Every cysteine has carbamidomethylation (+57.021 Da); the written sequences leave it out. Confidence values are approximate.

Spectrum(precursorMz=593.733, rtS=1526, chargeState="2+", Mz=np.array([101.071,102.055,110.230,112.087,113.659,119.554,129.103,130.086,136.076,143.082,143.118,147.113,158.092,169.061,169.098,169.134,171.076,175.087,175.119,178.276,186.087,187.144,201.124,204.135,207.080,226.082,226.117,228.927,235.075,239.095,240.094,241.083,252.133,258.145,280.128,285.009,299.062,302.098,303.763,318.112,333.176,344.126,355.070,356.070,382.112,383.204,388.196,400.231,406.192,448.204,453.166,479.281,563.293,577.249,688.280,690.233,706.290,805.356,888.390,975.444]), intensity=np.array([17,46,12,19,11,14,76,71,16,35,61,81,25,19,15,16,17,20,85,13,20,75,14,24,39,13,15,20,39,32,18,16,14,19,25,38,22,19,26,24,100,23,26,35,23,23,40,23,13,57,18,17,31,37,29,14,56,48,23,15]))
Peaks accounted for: 147.113: y1 +K | 333.176: y3 +GE | 448.204: y4 +D | 577.249: y5 +E | 706.290: y6 +E | 805.356: y7 +V | 235.075: b2 +M(ox)S | 382.112: b3 +M(ox) | 129.103: y1-H2O | 130.086: y1-NH3 | 258.145: y2-H2O | 688.280: y6-H2O | 888.390: y8-CH4SO | 171.076: b2-CH4SO | 318.112: b3-CH4SO | 207.080: a2 | 302.098: internal EDG | 102.055: immonium E
Candidates:
1. M(ox)SM(ox)VEEDGEK | firm
Mods: oxidation on M1 and oxidation on M3; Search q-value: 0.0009; From protein: Glycogen phosphorylase (Glyp, Q9XTL9); Organism: Drosophila melanogaster; Precursor neutral mass: 1185.451 Da

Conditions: Sample source (organism): Drosophila melanogaster. The study asks how Drosophila Neuroligin 2 (DNlg2) controls F-actin assembly at the neuromuscular junction. Mass spectrometry was used to find DNlg2-interacting proteins. One experiment used GFP-Trap pull-down of EGFP-tagged DNlg2 against a GFP-only control. The other used GST pull-downs of the extracellular and intracellular DNlg2 fragments incubated with adult fly head lysate. Recorded for this sample: extract: affinity pull-down. Peptides were produced with trypsin as the protease. The instrument in this experiment was Q Exactive; ions were fragmented by HCD.